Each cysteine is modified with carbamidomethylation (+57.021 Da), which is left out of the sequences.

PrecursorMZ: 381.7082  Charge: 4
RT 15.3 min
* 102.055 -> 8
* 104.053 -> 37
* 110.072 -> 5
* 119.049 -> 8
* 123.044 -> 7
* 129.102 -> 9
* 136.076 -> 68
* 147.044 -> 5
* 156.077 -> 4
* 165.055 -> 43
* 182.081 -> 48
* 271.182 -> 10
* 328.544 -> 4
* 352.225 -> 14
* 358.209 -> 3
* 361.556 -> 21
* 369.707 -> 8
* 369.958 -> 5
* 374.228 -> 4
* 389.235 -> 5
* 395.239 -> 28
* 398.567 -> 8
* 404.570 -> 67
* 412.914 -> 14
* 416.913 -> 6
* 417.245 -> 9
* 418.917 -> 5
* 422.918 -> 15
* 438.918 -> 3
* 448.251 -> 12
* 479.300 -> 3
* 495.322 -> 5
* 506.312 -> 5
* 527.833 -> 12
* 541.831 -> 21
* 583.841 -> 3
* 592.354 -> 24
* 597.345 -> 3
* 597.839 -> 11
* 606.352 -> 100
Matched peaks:
182.081  y1
506.312  b10 2+
541.831  b11 2+
361.556  b11 3+
606.352  b12 2+
404.570  b12 3+
448.251  b13 3+
597.345  b12-H2O 2+
597.839  b12-NH3 2+
102.055  immonium E
104.053  immonium M
136.076  immonium Y
Rank 1: RGKAGVKRSAAEMY - 85%; else other - 15%
Calculated mass: 1522.8038 Da; Mass error: -0.1 ppm; Intensity explained: 60%; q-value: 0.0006; Protein: Heterogeneous nuclear ribonucleoproteins C1/C2 (HNRNPC, P07910); Residues: 92-105; Observed mass: 1522.804 Da

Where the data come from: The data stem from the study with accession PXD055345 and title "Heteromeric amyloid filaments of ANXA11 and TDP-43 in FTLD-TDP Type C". Taxon: Homo sapiens. The sample: material: prefrontal cortex, sarkosyl-insoluble filament extract; clinical group: FTLD-TDP type C; extract: sarkosyl-insoluble, chymotrypsin digest; fraction: 4. The sample was digested using chymotrypsin. The measurements used Q Exactive Plus as the mass spectrometer and HCD for fragmentation.